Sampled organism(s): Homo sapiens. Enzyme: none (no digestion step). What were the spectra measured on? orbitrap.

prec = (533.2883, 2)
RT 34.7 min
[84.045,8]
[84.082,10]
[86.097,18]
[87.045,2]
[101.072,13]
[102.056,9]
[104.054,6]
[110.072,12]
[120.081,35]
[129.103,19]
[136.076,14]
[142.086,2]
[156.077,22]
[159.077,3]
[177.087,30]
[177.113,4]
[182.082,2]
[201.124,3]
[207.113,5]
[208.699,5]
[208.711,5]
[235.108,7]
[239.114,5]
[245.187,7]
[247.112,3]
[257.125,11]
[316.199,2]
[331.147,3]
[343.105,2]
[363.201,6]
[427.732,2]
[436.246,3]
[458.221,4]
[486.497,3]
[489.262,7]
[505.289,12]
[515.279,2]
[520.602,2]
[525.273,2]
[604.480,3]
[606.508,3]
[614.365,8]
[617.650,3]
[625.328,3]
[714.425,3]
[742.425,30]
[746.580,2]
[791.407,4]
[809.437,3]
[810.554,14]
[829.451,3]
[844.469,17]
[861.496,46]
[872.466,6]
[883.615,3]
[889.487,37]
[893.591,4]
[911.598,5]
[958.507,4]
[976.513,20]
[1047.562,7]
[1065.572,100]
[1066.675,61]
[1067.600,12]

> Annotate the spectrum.
84.045 [imm(E-H2O)] | 84.082 [imm(K-NH3)] | 86.097 [imm(L/I)] | 101.072 [imm(Q)] | 102.056 [imm(E)] | 120.081 [imm(F)] | 159.077 [y2-H2O] | 177.087 [y2] | 363.201 [b6-NH3 2+] | 436.246 [b7-H2O 2+] | 614.365 [b5] | 714.425 [a6] | 742.425 [b6] | 861.496 [a7] | 872.466 [b7-NH3] | 889.487 [b7] | 958.507 [b8-H2O] | 976.513 [b8] | 1065.572 [prec]

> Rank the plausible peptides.
KRISEQFSA
Certainty: 95%

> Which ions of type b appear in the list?
b5, b6, b7 and b8.

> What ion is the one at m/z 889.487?
The ion b7 gives the peak at m/z 889.487; it corresponds to the first 7 residues (KRISEQF), charge 1+.

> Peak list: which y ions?
y2.

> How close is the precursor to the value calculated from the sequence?
With a calculated m/z of 533.2880, the error comes to +0.6 ppm.